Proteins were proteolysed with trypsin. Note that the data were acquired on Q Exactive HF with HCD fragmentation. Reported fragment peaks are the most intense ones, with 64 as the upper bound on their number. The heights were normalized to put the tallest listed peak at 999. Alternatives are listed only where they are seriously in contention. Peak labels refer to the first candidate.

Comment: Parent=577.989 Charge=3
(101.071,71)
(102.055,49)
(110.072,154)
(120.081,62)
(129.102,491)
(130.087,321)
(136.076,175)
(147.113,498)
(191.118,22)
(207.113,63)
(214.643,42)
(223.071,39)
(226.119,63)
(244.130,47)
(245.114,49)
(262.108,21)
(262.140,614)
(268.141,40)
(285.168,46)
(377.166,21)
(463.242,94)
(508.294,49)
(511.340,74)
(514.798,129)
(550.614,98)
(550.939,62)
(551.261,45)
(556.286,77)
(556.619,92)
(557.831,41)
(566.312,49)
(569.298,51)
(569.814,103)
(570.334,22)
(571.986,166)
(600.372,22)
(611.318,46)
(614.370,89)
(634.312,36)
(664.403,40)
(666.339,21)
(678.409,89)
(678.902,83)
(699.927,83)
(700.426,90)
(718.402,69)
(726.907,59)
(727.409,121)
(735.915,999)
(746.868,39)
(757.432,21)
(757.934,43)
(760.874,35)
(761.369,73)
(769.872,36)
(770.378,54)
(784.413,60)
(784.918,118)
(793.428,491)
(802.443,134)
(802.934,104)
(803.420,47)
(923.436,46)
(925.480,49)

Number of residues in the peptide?
It has 14 residues.

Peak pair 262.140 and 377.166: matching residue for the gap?
The match is aspartate (D): gap 115.026, residue mass 115.027.

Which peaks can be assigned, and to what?
735.915  b12^2+
262.140  y2
147.113  y1
129.102  y1-H2O
793.428  b13^2+
130.087  y1-NH3
136.076  imm(Y)
571.986  parent-H2O^3+
727.409  b12-NH3^2+
784.918  b13-NH3^2+
678.409  b11^2+
614.370  b10^2+
511.340  b4
101.071  a1
784.413  b13-H2O^2+
726.907  b12-H2O^2+
245.114  y2-NH3
508.294  b8^2+
244.130  y2-H2O
611.318  y10^2+
285.168  b2
557.831  b9^2+
268.141  b2-NH3
191.118  b3-NH3^2+
377.166  y3

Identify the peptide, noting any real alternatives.
QRLIYQGRVLQDDK - 0.99

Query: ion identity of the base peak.
The ion b12^2+ gives the peak at m/z 735.915; it corresponds to the first 12 residues (QRLIYQGRVLQD), charge 2+.